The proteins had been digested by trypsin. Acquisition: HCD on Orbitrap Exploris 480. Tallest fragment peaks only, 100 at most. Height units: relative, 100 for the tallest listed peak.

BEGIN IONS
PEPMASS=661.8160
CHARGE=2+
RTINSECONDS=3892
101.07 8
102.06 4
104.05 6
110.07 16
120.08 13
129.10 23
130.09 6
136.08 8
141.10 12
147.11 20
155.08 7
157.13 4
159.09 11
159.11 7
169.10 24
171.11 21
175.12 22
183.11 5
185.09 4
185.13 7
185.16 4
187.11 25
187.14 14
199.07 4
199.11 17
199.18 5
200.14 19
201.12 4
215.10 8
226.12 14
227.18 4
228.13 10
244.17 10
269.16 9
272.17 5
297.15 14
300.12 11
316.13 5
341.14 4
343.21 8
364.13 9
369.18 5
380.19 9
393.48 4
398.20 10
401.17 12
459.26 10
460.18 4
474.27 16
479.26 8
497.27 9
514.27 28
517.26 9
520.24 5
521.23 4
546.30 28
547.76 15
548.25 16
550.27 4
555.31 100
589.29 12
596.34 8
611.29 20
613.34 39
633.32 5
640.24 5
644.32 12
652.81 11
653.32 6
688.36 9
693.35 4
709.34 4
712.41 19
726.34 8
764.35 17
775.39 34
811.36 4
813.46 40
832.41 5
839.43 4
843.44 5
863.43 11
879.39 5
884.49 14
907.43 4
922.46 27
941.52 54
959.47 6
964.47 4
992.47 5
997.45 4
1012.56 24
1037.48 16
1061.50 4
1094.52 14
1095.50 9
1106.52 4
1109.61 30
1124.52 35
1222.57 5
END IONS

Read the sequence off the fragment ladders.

Precursor at m/z 661.8160 and 2+, hence neutral mass 1321.617 Da.

y ions, from the C-terminus, starting at water plus a proton (19.018):
y1 175.12: +156.10 = R
y2 272.17: +97.05 = P
y4 474.27: +202.10 = possibly T + T
y5 589.29: +115.02 = D
y6 688.36: +99.07 = V
y7 775.39: +87.03 = S
y8 922.46: +147.07 = F
y9 1037.48: +115.02 = D
y10 1124.52: +87.04 = S
End of the y ladder to MH+: 198.10 = possibly P + T

b ladder, starting at 1.007 for a proton, read from the N-terminus:
b2 199.11: +198.10 = possibly P + T
b4 401.17: +202.06 = possibly A + M, or D + S

Combined: [198.10]SDFSVD[202.10]PR. These steps give only the mass of each gap.

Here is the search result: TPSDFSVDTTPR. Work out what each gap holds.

The gap of 198.10 is TP, calculated 198.100.
The gap of 202.10 is TT, calculated 202.095.
The whole peptide comes to 1321.615 Da, against 1321.617 measured.

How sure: near certain, 99%
Peaks accounted for: 120.08: F immonium | 171.11: a2 | 175.12: y1 | 199.11: b2 | 272.17: y2 | 300.12: internal-PSD | 401.17: b4 | 474.27: y4 | 589.29: y5 | 611.29: y11^2+ | 652.81: precursor-H2O^2+ | 688.36: y6 | 775.39: y7 | 922.46: y8 | 1037.48: y9 | 1106.52: y10-H2O | 1124.52: y10
Likely co-fragmented peptide: DVPAGATVVGNPAR/2 at m/z 662.35, with 215.10: b2 | 343.21: y3 | 514.27: y5 | 613.34: y6 | 712.41: y7 | 813.46: y8 | 884.49: y9 | 941.52: y10 | 1012.56: y11 | 1109.61: y12